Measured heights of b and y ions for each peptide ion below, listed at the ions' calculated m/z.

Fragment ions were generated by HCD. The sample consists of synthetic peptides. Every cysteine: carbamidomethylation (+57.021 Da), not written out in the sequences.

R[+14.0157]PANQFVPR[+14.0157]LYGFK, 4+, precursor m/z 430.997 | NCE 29
147.113 | 15% = y1
227.132 | 7% = b4^2+
268.177 | 24% = b2
291.161 | 3% = b5^2+
294.181 | 5% = y2
298.845 | 2% = y7^3+
339.214 | 26% = b3
351.203 | 4% = y3
447.763 | 100% = y7^2+
453.257 | 21% = b4
497.298 | 33% = y8^2+
514.266 | 2% = y4
570.832 | 22% = y9^2+
581.315 | 17% = b5
627.350 | 4% = y5
634.861 | 3% = y10^2+
728.384 | 5% = b6
894.520 | 15% = y7

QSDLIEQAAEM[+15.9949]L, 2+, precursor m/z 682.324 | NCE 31
132.102 | 19% = y1
216.098 | 11% = b2
279.137 | 100% = y2
331.125 | 27% = b3
408.180 | 18% = y3
444.209 | 41% = b4
479.217 | 10% = y4
550.254 | 15% = y5
557.293 | 16% = b5
686.336 | 17% = b6
814.394 | 18% = b7
885.431 | 19% = b8
956.468 | 10% = b9

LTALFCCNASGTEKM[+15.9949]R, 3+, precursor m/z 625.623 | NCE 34
175.119 | 34% = y1
215.139 | 64% = b2
286.176 | 32% = b3
322.154 | 10% = y2
399.260 | 3% = b4
448.219 | 5% = y8^2+
450.249 | 18% = y3
505.240 | 7% = y9^2+
579.292 | 14% = y4
585.255 | 32% = y10^2+
665.271 | 85% = y11^2+
680.340 | 8% = y5
737.361 | 30% = y6
738.805 | 100% = y12^2+
795.347 | 32% = y13^2+
824.393 | 59% = y7
830.866 | 42% = y14^2+
881.389 | 15% = y15^2+
895.430 | 26% = y8
1009.473 | 23% = y9
1169.504 | 30% = y10
1329.534 | 15% = y11
1476.603 | 6% = y12

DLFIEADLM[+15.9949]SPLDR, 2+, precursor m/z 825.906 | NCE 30
175.119 | 24% = y1
229.118 | 80% = b2
290.146 | 7% = y2
376.187 | 100% = b3
489.271 | 21% = b4
500.283 | 32% = y4
587.315 | 46% = y5
618.313 | 10% = b5
638.316 | 3% = y11^2+
689.350 | 9% = b6
734.350 | 31% = y6
804.377 | 7% = b7
847.434 | 29% = y7
917.461 | 2% = b8
962.461 | 44% = y8
1033.498 | 80% = y9
1064.497 | 2% = b9
1162.541 | 97% = y10
1275.625 | 33% = y11
1422.693 | 6% = y12

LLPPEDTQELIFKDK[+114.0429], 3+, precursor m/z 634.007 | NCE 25
227.175 | 17% = b2
261.156 | 3% = y1
326.177 | 2% = y4^2+
376.183 | 3% = y2
382.719 | 3% = y5^2+
504.278 | 7% = y3
651.346 | 30% = y4
764.430 | 17% = y5
788.896 | 7% = y12^2+
837.423 | 100% = y13^2+
877.514 | 4% = y6
893.965 | 1% = y14^2+
894.457 | 2% = b8
1023.499 | 6% = b9

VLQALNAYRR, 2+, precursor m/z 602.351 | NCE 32
175.119 | 99% = y1
213.160 | 46% = b2
331.220 | 5% = y2
340.185 | 4% = y5^2+
341.218 | 56% = b3
396.727 | 6% = y6^2+
412.255 | 34% = b4
432.246 | 16% = y7^2+
494.283 | 6% = y3
496.275 | 100% = y8^2+
525.340 | 7% = b5
552.817 | 64% = y9^2+
565.320 | 14% = y4
679.363 | 29% = y5
710.420 | 3% = b7
792.448 | 25% = y6
863.485 | 33% = y7
991.543 | 21% = y8
1029.584 | 47% = b9

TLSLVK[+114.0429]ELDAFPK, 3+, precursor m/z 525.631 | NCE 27
147.113 | 3% = y1
215.139 | 46% = b2
244.166 | 39% = y2
302.171 | 8% = b3
345.695 | 2% = y6^2+
391.234 | 10% = y3
415.255 | 4% = b4
443.256 | 2% = b7^2+
462.271 | 16% = y4
514.324 | 4% = b5
531.285 | 33% = y8^2+
577.298 | 31% = y5
580.819 | 52% = y9^2+
637.361 | 13% = y10^2+
680.877 | 100% = y11^2+
690.382 | 21% = y6
737.419 | 7% = y12^2+
756.461 | 2% = b6
819.425 | 29% = y7
885.504 | 3% = b7
1061.563 | 18% = y8
1160.631 | 6% = y9

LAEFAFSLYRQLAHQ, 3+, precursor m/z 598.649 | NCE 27
147.076 | 8% = y1
185.128 | 84% = b2
284.135 | 23% = y2
314.171 | 25% = b3
355.172 | 9% = y3
376.712 | 1% = y6^2+
458.243 | 4% = y7^2+
461.239 | 4% = b4
468.257 | 2% = y4
514.785 | 5% = y8^2+
532.277 | 2% = b5
558.301 | 23% = y9^2+
596.315 | 1% = y5
631.836 | 32% = y10^2+
667.354 | 46% = y11^2+
740.888 | 61% = y12^2+
752.416 | 2% = y6
805.410 | 100% = y13^2+
840.928 | 52% = y14^2+
915.480 | 3% = y7
1028.564 | 1% = y8
1115.596 | 3% = y9
1262.664 | 1% = y10
1326.684 | 6% = b11

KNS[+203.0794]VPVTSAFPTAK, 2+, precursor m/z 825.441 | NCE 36
147.113 | 7% = y1
218.150 | 12% = y2
243.145 | 15% = b2
319.198 | 4% = y3
416.250 | 69% = y4
509.782 | 1% = y10^2+
563.319 | 19% = y5
634.356 | 9% = y6
704.372 | 3% = y12^2+
721.388 | 8% = y7
822.436 | 18% = y8
921.504 | 4% = y9
1018.557 | 100% = y10
1117.625 | 5% = y11

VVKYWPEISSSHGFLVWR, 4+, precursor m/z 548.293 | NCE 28
175.119 | 11% = y1
199.144 | 13% = b2
327.239 | 1% = b3
338.694 | 5% = b5^2+
361.198 | 10% = y2
387.221 | 7% = b6^2+
430.231 | 2% = y11^3+
451.742 | 2% = b7^2+
457.753 | 19% = y7^2+
460.267 | 9% = y3
490.302 | 6% = b4
501.269 | 9% = y8^2+
505.597 | 30% = y13^3+
508.284 | 2% = b8^2+
544.785 | 19% = y9^2+
573.351 | 11% = y4
588.301 | 100% = y10^2+
644.844 | 70% = y11^2+
664.676 | 30% = y16^3+
676.382 | 22% = b5
697.699 | 13% = y17^3+
709.365 | 24% = y12^2+
720.419 | 6% = y5
757.891 | 58% = y13^2+
777.441 | 30% = y6
809.407 | 8% = b14^2+
850.931 | 11% = y14^2+
902.477 | 19% = b7
914.500 | 8% = y7
932.462 | 13% = y15^2+
1001.532 | 2% = y8
1088.564 | 2% = y9
1175.596 | 6% = y10

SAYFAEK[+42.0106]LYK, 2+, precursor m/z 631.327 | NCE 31
147.113 | 10% = y1
159.076 | 18% = b2
310.176 | 16% = y2
322.140 | 25% = b3
423.260 | 11% = y3
469.208 | 2% = b4
470.761 | 5% = y7^2+
552.292 | 4% = y8^2+
593.366 | 17% = y4
722.408 | 25% = y5
793.445 | 100% = y6
940.514 | 88% = y7
1103.577 | 28% = y8

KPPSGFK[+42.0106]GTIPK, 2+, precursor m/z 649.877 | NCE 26
147.113 | 2% = y1
226.155 | 15% = b2
244.166 | 45% = y2
357.250 | 1% = y3
515.319 | 1% = y5
537.303 | 8% = y10^2+
576.824 | 3% = b11^2+
585.830 | 100% = y11^2+
685.424 | 1% = y6
889.514 | 2% = y8
942.504 | 4% = b9
976.546 | 3% = y9
1055.588 | 35% = b10
1073.599 | 30% = y10
1170.652 | 8% = y11

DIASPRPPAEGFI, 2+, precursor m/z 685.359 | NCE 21
132.102 | 19% = y1
229.118 | 87% = b2
279.170 | 32% = y2
300.155 | 80% = b3
336.192 | 18% = y3
387.187 | 83% = b4
465.234 | 12% = y4
484.240 | 2% = b5
492.269 | 21% = y9^2+
517.767 | 4% = b10^2+
535.785 | 21% = y10^2+
546.278 | 41% = b11^2+
571.304 | 51% = y11^2+
619.812 | 88% = b12^2+
627.846 | 1% = y12^2+
633.324 | 2% = y6
640.341 | 49% = b6
730.377 | 43% = y7
737.394 | 1% = b7
886.478 | 3% = y8
905.484 | 17% = b9
983.531 | 100% = y9
1034.526 | 28% = b10
1070.563 | 43% = y10
1091.548 | 69% = b11
1141.600 | 50% = y11
1238.616 | 18% = b12